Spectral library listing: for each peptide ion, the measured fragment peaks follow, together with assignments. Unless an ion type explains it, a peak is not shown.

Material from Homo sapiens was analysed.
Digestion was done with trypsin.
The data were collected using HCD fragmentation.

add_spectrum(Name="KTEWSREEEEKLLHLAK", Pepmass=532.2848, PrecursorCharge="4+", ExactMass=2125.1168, msms=[(102.055, 95, "imm E"), (110.071, 210, "imm H"), (129.102, 1000, "y1-H2O"), (130.086, 241, "y1-NH3"), (147.112, 265, "y1"), (185.127, 91, "int(LA)"), (203.102, 101, "int(TE-CO)"), (218.149, 207, "y2"), (231.096, 103, "int(TE)"), (251.149, 175, "int(LH)"), (331.231, 109, "y3"), (468.292, 139, "y4"), (528.027, 495, "precursor-NH3++++"), (528.278, 557, "precursor-NH3++++ M+1"), (581.375, 188, "y5"), (599.304, 102, "b14+++"), (632.995, 110, "y15+++"), (652.794, 112, "b10++"), (660.676, 121, "b16+++"), (661.009, 165, "b16+++ M+1"), (666.679, 395, "y16+++"), (694.458, 153, "y6"), (716.832, 77, "b11++"), (884.473, 110, "y14++"), (884.970, 130, "y14++ M+1")])
How sure: confident, 99%

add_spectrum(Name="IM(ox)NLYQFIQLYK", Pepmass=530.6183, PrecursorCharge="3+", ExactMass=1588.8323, msms=[(120.081, 418, "imm F"), (129.103, 48, "y1-H2O"), (130.086, 56, "y1-NH3"), (136.076, 1000, "imm Y"), (147.113, 77, "y1"), (242.151, 182, "int(IQ)"), (261.127, 215, "b2"), (310.177, 236, "y2"), (311.174, 62, "b3-CH4SO"), (375.170, 641, "b3"), (389.219, 225, "int(QFI)"), (423.261, 97, "y3"), (460.260, 289, "a4"), (488.256, 630, "b4"), (534.295, 252, "y4-NH3"), (538.232, 61, "int(M(ox)NLY)"), (551.319, 271, "y4"), (651.316, 87, "b5"), (664.405, 350, "y5"), (811.470, 454, "y6"), (922.506, 94, "y7-NH3")])
How sure: confident, 99%

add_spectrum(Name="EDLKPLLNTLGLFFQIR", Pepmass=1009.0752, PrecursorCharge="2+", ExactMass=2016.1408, msms=[(120.081, 63, "imm F"), (175.118, 114, "y1"), (183.149, 212, "int(PL-CO)"), (211.143, 238, "int(PL)"), (217.081, 51, "a2"), (227.065, 267, "b2-H2O"), (242.186, 250, "int(LK)"), (245.076, 475, "b2"), (288.202, 41, "y2"), (324.227, 110, "int(PLL)"), (339.239, 39, "int(LKP)"), (340.149, 51, "b3-H2O"), (358.160, 91, "b3"), (416.261, 60, "y3"), (438.270, 70, "int(PLLN)"), (452.323, 61, "int(LKPL)"), (563.328, 101, "y4"), (678.378, 30, "b6-H2O"), (710.396, 169, "y5"), (823.481, 65, "y6"), (880.501, 373, "y7"), (993.585, 181, "y8"), (1094.631, 131, "y9"), (1191.659, 29, "y10-NH3"), (1208.675, 252, "y10"), (1321.761, 147, "y11"), (1434.847, 64, "y12"), (1514.876, 65, "y13-NH3"), (1531.896, 1000, "y13")])
How sure: confident, 99%

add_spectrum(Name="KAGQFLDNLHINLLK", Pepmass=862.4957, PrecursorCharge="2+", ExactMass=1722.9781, msms=[(110.071, 110, "imm H"), (120.081, 239, "imm F"), (129.103, 386, "y1-H2O"), (147.113, 178, "y1"), (260.197, 286, "y2"), (341.218, 89, "int(INL)"), (373.281, 193, "y3"), (487.327, 481, "y4"), (562.797, 305, "b10++"), (600.407, 234, "y5"), (619.336, 285, "b11++"), (667.848, 194, "b12-NH3++"), (676.358, 883, "b12++"), (732.902, 1000, "b13++"), (737.468, 241, "y6"), (760.401, 291, "b7"), (762.932, 300, "y13++"), (789.446, 395, "b14++"), (798.448, 250, "y14++"), (853.487, 201, "precursor-H2O++"), (853.991, 488, "precursor-NH3++"), (964.596, 205, "y8"), (987.527, 260, "b9"), (1079.624, 298, "y9"), (1124.581, 202, "b10"), (1192.706, 220, "y10"), (1237.665, 268, "b11"), (1339.778, 247, "y11"), (1351.704, 98, "b12")])
How sure: confident, 99%